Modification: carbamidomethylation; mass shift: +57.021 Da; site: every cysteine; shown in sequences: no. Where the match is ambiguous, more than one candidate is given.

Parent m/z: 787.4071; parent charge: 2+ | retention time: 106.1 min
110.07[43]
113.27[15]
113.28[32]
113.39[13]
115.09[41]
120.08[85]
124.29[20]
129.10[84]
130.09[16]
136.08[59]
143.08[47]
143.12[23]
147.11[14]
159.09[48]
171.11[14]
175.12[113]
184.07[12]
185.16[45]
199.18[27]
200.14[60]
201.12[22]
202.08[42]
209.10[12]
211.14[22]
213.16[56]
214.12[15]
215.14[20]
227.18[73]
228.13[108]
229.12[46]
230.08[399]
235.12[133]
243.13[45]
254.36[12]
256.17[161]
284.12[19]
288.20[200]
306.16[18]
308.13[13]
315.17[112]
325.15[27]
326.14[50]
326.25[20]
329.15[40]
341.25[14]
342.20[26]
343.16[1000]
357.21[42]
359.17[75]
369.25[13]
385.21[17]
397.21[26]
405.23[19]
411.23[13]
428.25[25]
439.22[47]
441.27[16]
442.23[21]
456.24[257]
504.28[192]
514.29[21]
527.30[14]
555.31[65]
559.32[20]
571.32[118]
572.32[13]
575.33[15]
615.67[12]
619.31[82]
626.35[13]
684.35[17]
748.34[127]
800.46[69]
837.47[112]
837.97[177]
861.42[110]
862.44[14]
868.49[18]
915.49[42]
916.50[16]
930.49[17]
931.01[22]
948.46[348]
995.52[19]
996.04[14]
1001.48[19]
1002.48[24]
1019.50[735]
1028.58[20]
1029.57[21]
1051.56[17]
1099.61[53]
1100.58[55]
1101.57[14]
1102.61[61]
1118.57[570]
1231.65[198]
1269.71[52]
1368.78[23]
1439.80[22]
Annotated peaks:
343.16 → b(3)
1019.50 → y(9)
1118.57 → y(10)
230.08 → b(2)
948.46 → y(8)
456.24 → b(4)
288.20 → y(2)
1231.65 → y(11)
504.28 → y(4)
748.34 → y(6)
175.12 → y(1)
315.17 → a(3)
861.42 → y(7)
619.31 → y(5)
227.18 → LL internal
555.31 → b(5)
213.16 → LV internal
326.14 → b(3)-NH3
439.22 → b(4)-NH3
229.12 → DL internal
185.16 → LV-CO internal
243.13 → LE internal
202.08 → a(2)
325.15 → b(3)-H2O
199.18 → LL-CO internal
342.20 → DLL internal
428.25 → a(4)
143.12 → VA-CO internal
201.12 → SL internal
215.14 → LE-CO internal
326.25 → LLV internal
1001.48 → y(9)-H2O
441.27 → DLLV internal
171.11 → VA internal
626.35 → b(6)
Peptide call: NDLLVASLEDSEIR - firm, 99%
Theoretical neutral mass: 1572.7995 Da
Protein: FAS1 domain-containing protein (NEMVEDRAFT_v1g957, A7SGF8)
Measured neutral mass: 1572.800 Da
Order not fixed by the main ion series: N1-D2, S11-E12

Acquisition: Sample source (organism): Nematostella vectensis. The protein sample was treated with trypsin for digestion. Fragment spectra were generated by HCD and measured on Q Exactive.